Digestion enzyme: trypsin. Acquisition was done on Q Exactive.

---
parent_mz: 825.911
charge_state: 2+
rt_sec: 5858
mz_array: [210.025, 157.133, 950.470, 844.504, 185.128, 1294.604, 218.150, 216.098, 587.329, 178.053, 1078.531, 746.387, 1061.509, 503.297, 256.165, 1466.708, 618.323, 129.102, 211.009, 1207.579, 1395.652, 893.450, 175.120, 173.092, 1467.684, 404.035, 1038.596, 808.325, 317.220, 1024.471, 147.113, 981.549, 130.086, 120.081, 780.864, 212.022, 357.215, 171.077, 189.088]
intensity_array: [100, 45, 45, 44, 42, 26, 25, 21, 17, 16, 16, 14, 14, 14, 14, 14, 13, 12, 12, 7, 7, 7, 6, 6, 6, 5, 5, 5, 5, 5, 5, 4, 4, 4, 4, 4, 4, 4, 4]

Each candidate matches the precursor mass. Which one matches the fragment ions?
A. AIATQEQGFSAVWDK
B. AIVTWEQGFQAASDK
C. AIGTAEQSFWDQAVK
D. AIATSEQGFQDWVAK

Choice D, AIATSEQGFQDWVAK. The number of matched b and y ions is 8 for A, 3 for B, 6 for C and 15 for D.

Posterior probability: 99%
Peaks accounted for:
mz,ion
147.113,y1
218.150,y2
317.220,y3
503.297,y4
618.323,y5
746.387,y6
893.450,y7
950.470,y8
1078.531,y9
1207.579,y10
1294.604,y11
1395.652,y12
185.128,b2
256.165,b3
357.215,b4
129.102,y1-H2O
130.086,y1-NH3
1061.509,y9-NH3
157.133,a2
171.077,internal-TS-H2O
173.092,internal-AT
189.088,internal-TS
120.081,immonium F